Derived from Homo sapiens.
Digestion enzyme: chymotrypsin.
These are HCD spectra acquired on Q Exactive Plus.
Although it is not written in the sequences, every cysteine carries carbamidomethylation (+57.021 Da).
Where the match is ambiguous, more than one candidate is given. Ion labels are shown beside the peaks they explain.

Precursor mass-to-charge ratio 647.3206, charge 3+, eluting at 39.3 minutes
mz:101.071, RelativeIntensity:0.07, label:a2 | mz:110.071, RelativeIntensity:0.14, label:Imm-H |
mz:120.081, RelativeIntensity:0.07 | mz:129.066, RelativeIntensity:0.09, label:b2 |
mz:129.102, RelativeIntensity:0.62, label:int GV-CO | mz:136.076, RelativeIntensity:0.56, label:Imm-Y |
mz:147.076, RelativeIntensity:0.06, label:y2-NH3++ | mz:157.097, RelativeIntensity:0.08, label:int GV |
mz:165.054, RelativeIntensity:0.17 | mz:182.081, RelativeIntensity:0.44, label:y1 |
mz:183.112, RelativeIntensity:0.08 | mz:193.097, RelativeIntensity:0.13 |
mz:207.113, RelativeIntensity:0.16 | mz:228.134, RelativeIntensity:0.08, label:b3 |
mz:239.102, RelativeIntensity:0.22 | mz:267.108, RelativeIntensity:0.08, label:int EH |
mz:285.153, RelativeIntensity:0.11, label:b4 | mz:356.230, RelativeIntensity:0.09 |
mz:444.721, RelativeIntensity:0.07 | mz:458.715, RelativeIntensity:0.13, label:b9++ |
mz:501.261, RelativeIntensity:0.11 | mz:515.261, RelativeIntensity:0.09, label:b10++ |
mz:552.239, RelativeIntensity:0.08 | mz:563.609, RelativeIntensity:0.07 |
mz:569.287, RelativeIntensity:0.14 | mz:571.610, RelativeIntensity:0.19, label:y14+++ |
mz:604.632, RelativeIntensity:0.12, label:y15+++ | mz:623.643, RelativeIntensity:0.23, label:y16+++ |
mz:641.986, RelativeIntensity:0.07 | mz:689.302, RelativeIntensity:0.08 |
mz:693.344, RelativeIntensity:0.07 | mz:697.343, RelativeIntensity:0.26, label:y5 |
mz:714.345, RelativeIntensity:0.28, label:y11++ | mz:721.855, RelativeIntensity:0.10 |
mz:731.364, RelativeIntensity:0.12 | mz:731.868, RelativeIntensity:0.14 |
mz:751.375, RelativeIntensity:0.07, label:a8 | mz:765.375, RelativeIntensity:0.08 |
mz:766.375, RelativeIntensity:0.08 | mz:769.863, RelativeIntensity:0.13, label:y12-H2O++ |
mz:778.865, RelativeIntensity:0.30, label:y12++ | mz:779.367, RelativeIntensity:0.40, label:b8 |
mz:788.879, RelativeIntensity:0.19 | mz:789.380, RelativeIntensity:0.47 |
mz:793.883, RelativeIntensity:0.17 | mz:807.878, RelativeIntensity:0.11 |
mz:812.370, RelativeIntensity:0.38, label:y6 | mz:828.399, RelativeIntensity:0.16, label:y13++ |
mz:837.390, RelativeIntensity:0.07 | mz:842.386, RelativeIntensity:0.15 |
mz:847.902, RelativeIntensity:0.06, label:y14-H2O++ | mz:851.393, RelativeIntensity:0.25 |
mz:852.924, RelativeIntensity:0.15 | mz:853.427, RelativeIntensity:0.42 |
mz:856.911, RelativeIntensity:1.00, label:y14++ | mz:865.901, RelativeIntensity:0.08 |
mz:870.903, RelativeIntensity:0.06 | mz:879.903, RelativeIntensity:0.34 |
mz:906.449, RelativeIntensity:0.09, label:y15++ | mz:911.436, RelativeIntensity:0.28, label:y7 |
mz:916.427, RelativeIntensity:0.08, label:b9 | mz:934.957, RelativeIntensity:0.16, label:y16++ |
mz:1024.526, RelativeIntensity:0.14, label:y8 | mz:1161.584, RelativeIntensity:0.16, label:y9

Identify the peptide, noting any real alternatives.
AGVGVEHEHLVDCARKY, 99%